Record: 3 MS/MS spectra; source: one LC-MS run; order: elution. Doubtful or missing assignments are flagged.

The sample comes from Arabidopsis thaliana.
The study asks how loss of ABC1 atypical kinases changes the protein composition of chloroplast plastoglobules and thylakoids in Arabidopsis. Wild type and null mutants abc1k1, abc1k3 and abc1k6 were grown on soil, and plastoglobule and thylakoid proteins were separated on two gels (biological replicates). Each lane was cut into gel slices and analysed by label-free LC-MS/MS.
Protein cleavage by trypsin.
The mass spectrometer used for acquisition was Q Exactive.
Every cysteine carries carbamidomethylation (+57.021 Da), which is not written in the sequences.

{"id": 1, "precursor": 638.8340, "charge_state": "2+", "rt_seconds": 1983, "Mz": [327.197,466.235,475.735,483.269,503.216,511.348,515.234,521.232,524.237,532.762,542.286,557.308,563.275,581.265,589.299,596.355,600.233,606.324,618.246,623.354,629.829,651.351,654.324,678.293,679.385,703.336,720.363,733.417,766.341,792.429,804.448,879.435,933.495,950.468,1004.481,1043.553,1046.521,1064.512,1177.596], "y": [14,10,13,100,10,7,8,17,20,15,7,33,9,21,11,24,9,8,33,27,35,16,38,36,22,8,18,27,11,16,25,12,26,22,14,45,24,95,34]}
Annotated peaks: nothing assigned
Proposed peptides: not identified

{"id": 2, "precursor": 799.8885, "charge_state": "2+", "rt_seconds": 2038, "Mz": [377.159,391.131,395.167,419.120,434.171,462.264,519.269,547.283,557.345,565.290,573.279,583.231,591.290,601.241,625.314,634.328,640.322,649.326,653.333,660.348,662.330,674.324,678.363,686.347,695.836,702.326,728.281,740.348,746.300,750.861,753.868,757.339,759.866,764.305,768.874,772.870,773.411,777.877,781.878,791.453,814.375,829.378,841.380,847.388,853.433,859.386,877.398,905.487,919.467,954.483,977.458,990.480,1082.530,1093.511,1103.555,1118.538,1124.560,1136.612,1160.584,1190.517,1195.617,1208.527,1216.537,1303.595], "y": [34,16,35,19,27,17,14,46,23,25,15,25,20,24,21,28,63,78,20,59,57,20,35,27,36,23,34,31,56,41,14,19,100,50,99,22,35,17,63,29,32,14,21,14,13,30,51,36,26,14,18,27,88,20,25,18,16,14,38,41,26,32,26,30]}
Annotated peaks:
* 601.241 = y5
* 764.305 = y6
* 877.398 = y7
* 990.480 = y8
* 1103.555 = y9
* 395.167 = b3
* 583.231 = y5-H2O
* 746.300 = y6-H2O
* 859.386 = y7-H2O
* 662.330 = y11-H2O 2+
* 377.159 = b3-H2O
* 591.290 = b5-H2O
Proposed peptides:
#1 EQHTLIIYDDLSK + an aluminium ion in place of three protons (+23.958 Da) (site open) - probable

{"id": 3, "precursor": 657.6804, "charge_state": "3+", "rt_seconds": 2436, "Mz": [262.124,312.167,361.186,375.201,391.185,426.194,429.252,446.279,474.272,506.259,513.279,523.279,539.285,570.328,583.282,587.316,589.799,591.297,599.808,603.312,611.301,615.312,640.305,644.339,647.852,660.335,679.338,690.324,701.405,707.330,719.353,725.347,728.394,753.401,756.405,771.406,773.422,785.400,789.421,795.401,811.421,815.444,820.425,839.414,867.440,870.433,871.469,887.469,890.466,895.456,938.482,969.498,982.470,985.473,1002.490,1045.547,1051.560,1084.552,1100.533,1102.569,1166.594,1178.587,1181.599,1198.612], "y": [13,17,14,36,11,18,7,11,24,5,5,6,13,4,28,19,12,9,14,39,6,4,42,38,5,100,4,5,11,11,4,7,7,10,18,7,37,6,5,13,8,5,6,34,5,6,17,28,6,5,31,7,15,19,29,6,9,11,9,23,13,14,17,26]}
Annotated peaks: nothing assigned
Proposed peptides: unidentified